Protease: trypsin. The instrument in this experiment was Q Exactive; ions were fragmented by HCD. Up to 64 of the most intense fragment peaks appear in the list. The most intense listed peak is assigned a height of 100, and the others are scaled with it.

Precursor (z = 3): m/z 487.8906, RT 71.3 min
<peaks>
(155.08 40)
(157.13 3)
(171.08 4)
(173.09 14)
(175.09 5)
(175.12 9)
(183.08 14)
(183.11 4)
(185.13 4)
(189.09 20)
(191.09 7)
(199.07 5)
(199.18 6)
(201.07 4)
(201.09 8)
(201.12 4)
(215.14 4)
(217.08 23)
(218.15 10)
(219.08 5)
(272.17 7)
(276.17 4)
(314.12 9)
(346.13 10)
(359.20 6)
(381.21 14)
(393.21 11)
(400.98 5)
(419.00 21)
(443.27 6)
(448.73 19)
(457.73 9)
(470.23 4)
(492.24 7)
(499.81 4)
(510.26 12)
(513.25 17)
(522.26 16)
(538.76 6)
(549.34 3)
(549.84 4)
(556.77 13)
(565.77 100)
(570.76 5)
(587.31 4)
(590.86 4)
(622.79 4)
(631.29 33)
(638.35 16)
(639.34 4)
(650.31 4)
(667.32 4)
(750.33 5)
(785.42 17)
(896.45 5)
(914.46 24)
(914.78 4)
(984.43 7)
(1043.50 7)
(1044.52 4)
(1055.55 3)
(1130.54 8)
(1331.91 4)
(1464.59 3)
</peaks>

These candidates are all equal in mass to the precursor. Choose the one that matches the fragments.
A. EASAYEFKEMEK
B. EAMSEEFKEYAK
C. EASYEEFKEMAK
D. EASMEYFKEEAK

B, namely EAMSEEFKEYAK. How many b and y ions match? 2 for A, 14 for B, 4 for C and 7 for D.

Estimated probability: 0.99
Explained peaks: a2 = 173.09 | b2-H2O = 183.08 | internal SE-CO = 189.09 | internal MS-CO = 191.09 | internal SE-H2O = 199.07 | internal MS-H2O = 201.07 | b2 = 201.09 | y2-NH3 = 201.12 | internal SE = 217.08 | y2 = 218.15 | internal MS = 219.08 | internal FK = 276.17 | b3-H2O = 314.12 | internal SEE = 346.13 | y3 = 381.21 | y6²⁺ = 393.21 | y7-H2O²⁺ = 448.73 | y7²⁺ = 457.73 | y4-H2O = 492.24 | y4 = 510.26 | y8-H2O²⁺ = 513.25 | y8²⁺ = 522.26 | y9-H2O²⁺ = 556.77 | y9²⁺ = 565.77 | y10-NH3²⁺ = 622.79 | y10²⁺ = 631.29 | y5 = 638.35 | y6 = 785.42 | y7-H2O = 896.45 | y7 = 914.46 | y8 = 1043.50 | y9 = 1130.54